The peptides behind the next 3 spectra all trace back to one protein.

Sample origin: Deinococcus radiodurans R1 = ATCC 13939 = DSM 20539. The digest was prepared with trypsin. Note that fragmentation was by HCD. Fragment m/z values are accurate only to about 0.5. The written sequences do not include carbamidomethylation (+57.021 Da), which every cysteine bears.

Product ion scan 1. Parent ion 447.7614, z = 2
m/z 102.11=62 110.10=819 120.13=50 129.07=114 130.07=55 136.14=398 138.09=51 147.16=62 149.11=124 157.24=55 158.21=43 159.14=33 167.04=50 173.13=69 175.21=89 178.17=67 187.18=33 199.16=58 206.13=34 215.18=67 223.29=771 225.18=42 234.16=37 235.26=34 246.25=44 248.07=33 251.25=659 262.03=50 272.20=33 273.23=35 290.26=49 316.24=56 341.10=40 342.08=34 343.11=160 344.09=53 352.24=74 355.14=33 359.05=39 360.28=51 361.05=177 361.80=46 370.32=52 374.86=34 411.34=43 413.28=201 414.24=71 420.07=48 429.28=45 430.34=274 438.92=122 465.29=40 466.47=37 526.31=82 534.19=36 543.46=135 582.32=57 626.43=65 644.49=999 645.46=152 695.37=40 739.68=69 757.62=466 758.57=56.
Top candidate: HLTLPTGR
P(correct): 0.99
Fragment annotation:
y_1-H2O 157.24
y_1 175.21
y_2-NH3 215.18
a_2 223.29
b_2 251.25
y_3-NH3 316.24
b_3 352.24
b_7++ 361.05
y_4-NH3 413.28
y_4-NH3 isotope 414.24
y_4 430.34
p-H2O++ 438.92
b_4 465.29
y_5-NH3 526.31
y_5 543.46
y_6-H2O 626.43
y_6 644.49
y_7 757.62
y_7 isotope 758.57

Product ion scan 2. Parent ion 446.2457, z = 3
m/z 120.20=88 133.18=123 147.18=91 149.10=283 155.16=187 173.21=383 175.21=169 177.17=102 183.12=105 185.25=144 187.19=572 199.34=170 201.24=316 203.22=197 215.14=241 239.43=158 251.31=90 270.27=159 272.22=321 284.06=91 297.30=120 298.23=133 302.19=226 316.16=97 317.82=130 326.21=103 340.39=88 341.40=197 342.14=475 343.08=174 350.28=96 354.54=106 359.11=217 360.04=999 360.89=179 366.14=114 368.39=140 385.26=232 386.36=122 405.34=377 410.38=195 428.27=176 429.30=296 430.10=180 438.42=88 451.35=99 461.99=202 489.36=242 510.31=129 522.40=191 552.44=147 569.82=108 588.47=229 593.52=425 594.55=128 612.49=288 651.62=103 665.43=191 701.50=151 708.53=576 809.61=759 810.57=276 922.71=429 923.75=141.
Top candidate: LSDVLTDAHLPR
P(correct): 0.99
Fragment annotation:
a_2 173.21
y_1 175.21
b_2 201.24
y_2 272.22
b_3-H2O 298.23
b_3 316.16
y_3-NH3 368.39
y_3 385.26
y_7++ 405.34
y_8++ 461.99
y_4 522.40
y_5 593.52
y_5 isotope 594.55
y_11++ 612.49
y_6 708.53
y_7 809.61
y_7 isotope 810.57
y_8 922.71
y_8 isotope 923.75

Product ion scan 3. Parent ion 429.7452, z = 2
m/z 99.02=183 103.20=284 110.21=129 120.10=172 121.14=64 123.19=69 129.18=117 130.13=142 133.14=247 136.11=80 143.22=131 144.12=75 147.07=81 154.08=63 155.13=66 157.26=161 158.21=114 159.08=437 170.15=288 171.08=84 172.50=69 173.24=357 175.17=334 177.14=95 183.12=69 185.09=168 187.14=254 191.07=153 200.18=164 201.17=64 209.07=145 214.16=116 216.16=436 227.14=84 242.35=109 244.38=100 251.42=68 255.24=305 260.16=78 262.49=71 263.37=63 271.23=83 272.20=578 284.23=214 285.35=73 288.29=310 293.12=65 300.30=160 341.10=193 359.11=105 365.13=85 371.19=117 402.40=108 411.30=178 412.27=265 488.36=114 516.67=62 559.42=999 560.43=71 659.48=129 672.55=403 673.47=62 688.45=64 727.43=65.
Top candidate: WLAAELR
P(correct): 0.98
Fragment annotation:
y_1-H2O 157.26
y_1 175.17
y_2-NH3 or y_5-H2O++ 271.23
a_2 272.20
y_2 288.29
b_2 300.30
b_3 371.19
y_4 488.36
y_5 559.42
y_5 isotope 560.43
y_6 672.55
y_6 isotope 673.47

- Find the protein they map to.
  tRNA(Ile)-lysidine synthase (tilS, Q9RV23).

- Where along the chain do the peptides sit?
  WLAAELR (267-273), HLTLPTGR (298-305), LSDVLTDAHLPR (352-363).

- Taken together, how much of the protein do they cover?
  That is 27 of 582 residues, so 5%.